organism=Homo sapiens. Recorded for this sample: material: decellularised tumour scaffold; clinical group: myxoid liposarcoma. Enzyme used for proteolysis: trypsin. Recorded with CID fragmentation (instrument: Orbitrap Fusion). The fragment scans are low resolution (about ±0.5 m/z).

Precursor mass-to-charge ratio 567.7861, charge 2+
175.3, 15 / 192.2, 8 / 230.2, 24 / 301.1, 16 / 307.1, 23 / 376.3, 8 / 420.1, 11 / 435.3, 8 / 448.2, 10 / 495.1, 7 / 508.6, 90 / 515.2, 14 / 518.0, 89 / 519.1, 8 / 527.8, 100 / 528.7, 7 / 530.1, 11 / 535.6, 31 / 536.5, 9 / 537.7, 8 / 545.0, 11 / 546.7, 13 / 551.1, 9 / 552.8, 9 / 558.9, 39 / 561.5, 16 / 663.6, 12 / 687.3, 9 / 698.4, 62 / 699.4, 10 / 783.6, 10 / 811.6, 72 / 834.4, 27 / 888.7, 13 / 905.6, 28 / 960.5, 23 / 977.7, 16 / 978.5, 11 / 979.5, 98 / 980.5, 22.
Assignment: (tmt)-AFSYIC(mmts)R, high, 99%
Mods: a TMT 6/10/11-plex tag on the N-terminus and methylthio (MMTS) blocking on C6 | Formula: C48[13C]4H80N11[15N]O12S2 | Calculated monoisotopic mass: 1133.5565 Da | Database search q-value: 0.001 | Stretches of unproven order: none
Assigned peaks: 175.3 y1 | 301.1 b1 | 307.1 y2-NH3 | 448.2 b2 | 535.6 b3 | 536.5 b3 iso1 | 558.9 p-H2O^2 | 687.3 y5 | 698.4 b4 | 699.4 b4 iso1 | 811.6 b5 | 834.4 y6 | 960.5 b6